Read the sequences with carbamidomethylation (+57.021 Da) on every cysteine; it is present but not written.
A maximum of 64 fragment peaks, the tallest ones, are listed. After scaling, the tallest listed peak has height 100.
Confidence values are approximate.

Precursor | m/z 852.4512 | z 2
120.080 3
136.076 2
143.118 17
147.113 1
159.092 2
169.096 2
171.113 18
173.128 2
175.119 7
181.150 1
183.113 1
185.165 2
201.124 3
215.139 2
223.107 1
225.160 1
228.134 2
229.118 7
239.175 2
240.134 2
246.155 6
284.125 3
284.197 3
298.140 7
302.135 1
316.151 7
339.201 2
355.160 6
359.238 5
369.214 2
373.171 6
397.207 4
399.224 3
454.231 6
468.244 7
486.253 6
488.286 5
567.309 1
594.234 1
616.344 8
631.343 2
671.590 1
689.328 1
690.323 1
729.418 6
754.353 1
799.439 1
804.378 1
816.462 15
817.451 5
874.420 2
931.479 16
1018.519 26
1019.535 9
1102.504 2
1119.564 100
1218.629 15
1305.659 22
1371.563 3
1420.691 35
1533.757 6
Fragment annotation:
- 175.119: y1 +R
- 246.155: y2 +A
- 359.238: y3 +I
- 488.286: y4 +E
- 616.344: y5 +Q
- 729.418: y6 +I
- 816.462: y7 +S
- 931.479: y8 +D
- 1018.519: y9 +S
- 1119.564: y10 +T
- 1218.629: y11 +V
- 1305.659: y12 +S
- 1420.691: y13 +D
- 1533.757: y14 +I
- 171.113: b2 +AV
- 284.197: b3 +I
- 399.224: b4 +D
- 486.253: b5 +S
- 799.439: y7-NH3
- 468.244: b5-H2O
- 567.309: b6-H2O
- 143.118: a2
- 173.128: int. VT-CO
- 183.113: int. VT-H2O
- 201.124: int. VT
- 229.118: int. ID
- 284.125: int. DSV-H2O
- 298.140: int. IDS-H2O
- 302.135: int. DSV
- 316.151: int. IDS
Call: AVIDSVTSDSIQEIAR (0.90)
PTMs: none | Intensity explained: 82% | Backbone bonds with an ion: 14 of 15 | Source protein: Branched-chain amino acid aminotransferase (SMACR_01473, A0A8S8ZVB6) | Location: 256-271 | Species: Sordaria macrospora | Observed mass: 1702.888 Da | Stretches of unproven order: A1-V2

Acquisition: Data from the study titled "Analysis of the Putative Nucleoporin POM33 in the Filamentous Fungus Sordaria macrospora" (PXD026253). The sample material stems from Sordaria macrospora. Sample details: material: mycelium; medium: biomalt maize medium (BMM), liquid; time: 3 days growth; extract: anti-TagRFP-T pulldown, in-gel tryptic digest. Proteins were subjected to digestion with trypsin. Instrument used: Q Exactive HF. Note that fragments of known charge are reported as if singly charged.